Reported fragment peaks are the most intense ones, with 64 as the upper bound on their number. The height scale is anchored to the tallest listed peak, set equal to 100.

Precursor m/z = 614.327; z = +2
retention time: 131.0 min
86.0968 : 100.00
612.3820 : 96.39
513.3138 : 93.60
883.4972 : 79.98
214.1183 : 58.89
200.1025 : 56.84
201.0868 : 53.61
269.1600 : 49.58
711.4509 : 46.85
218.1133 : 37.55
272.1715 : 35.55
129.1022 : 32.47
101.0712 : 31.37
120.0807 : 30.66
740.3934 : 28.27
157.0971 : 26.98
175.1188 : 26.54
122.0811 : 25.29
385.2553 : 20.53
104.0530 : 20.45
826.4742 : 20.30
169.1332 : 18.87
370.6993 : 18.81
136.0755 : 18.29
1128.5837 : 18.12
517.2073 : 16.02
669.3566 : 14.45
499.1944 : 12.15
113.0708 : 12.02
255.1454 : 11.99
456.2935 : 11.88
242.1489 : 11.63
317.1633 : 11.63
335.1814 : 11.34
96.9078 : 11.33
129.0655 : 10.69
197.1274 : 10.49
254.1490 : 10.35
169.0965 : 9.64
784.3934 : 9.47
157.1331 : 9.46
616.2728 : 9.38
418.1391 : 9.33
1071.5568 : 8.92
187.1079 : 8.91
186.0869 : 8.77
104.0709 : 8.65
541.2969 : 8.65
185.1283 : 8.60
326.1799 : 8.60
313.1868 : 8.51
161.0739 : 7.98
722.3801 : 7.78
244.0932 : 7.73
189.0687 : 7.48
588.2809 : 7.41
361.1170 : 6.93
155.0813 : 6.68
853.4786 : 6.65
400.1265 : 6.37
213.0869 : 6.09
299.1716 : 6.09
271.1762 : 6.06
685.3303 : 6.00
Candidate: VGGMGDVVGALPR
Chance of being right: 0.99
Molecular formula: C52H90N16O16S
Measured neutral mass: 1226.639 Da
Assignments:
86.0968 : 100.00 "imm(L/I)"
612.3820 : 96.39 "y6"
513.3138 : 93.60 "y5"
883.4972 : 79.98 "y9"
214.1183 : 58.89 "b3"
200.1025 : 56.84 "none"
201.0868 : 53.61 "none"
269.1600 : 49.58 "none"
711.4509 : 46.85 "y7"
218.1133 : 37.55 "none"
272.1715 : 35.55 "y2"
129.1022 : 32.47 "a2"
101.0712 : 31.37 "int(GA-CO)"
120.0807 : 30.66 "none"
740.3934 : 28.27 "none"
157.0971 : 26.98 "b2"
175.1188 : 26.54 "y1"
122.0811 : 25.29 "none"
385.2553 : 20.53 "y3"
104.0530 : 20.45 "imm(M)"
826.4742 : 20.30 "y8"
169.1332 : 18.87 "none"
370.6993 : 18.81 "none"
136.0755 : 18.29 "none"
1128.5837 : 18.12 "y12"
517.2073 : 16.02 "b6"
669.3566 : 14.45 "none"
499.1944 : 12.15 "b6-H2O"
113.0708 : 12.02 "none"
255.1454 : 11.99 "y2-NH3"
456.2935 : 11.88 "y4"
242.1489 : 11.63 "int(GAL)"
317.1633 : 11.63 "none"
335.1814 : 11.34 "none"
96.9078 : 11.33 "none"
129.0655 : 10.69 "int(GA)"
197.1274 : 10.49 "none"
254.1490 : 10.35 "none"
169.0965 : 9.64 "none"
784.3934 : 9.47 "none"
157.1331 : 9.46 "int(AL-CO)"
616.2728 : 9.38 "b7"
418.1391 : 9.33 "none"
1071.5568 : 8.92 "y11"
187.1079 : 8.91 "none"
186.0869 : 8.77 "none"
104.0709 : 8.65 "none"
541.2969 : 8.65 "none"
185.1283 : 8.60 "int(AL)"
326.1799 : 8.60 "none"
313.1868 : 8.51 "none"
161.0739 : 7.98 "int(GM-CO)"
722.3801 : 7.78 "none"
244.0932 : 7.73 "none"
189.0687 : 7.48 "int(GM)"
588.2809 : 7.41 "a7"
361.1170 : 6.93 "int(GMGD)"
155.0813 : 6.68 "none"
853.4786 : 6.65 "none"
400.1265 : 6.37 "none"
213.0869 : 6.09 "none"
299.1716 : 6.09 "none"
271.1762 : 6.06 "none"
685.3303 : 6.00 "none"

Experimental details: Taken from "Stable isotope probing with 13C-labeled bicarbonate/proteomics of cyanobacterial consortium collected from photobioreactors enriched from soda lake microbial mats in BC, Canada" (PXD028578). Sample organism: Phormidium sp. OSCR. The sample: material: cell pellet; treatment: 13C-bicarbonate (2% 13C); setting: stirred photobioreactor, 16:8 h light:dark. The digestion used trypsin. Instrument: Q Exactive (fragmentation by HCD).